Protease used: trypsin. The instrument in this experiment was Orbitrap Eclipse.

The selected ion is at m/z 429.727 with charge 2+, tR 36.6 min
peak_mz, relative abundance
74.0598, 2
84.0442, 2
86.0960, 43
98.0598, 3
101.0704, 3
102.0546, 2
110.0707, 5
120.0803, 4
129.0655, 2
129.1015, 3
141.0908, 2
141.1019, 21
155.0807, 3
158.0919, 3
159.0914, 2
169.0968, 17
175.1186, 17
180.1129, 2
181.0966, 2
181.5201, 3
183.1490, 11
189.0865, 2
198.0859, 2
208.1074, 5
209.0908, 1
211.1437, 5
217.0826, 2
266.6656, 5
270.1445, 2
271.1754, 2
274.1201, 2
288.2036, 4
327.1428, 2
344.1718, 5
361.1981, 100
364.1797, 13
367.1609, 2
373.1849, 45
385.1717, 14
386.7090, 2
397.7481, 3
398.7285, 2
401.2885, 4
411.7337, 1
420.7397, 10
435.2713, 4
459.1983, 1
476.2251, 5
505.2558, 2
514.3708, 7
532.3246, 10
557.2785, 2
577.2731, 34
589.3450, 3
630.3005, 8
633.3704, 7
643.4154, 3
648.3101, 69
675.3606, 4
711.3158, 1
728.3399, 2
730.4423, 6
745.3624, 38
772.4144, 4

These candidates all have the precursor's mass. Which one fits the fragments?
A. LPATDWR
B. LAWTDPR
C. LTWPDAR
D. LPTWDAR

Selected: A, LPATDWR.

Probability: 99%
Peak assignments: {"imm. T": 74.0598, "imm. L/I": 86.0960, "int(PA-CO)": 141.1019, "y1-NH3": 158.0919, "imm. W": 159.0914, "int(PA)": 169.0968, "y1": 175.1186, "a2": 183.1490, "int(TD-CO)": 189.0865, "b2": 211.1437, "int(TD)": 217.0826, "int(PAT)": 270.1445, "y2-NH3": 344.1718, "y2": 361.1981, "y6-H2O++": 364.1797, "y6++": 373.1849, "int(PATD)": 385.1717, "y3-NH3": 459.1983, "y3": 476.2251, "y4": 577.2731, "y5-H2O": 630.3005, "y5": 648.3101, "y6-NH3": 728.3399, "y6": 745.3624}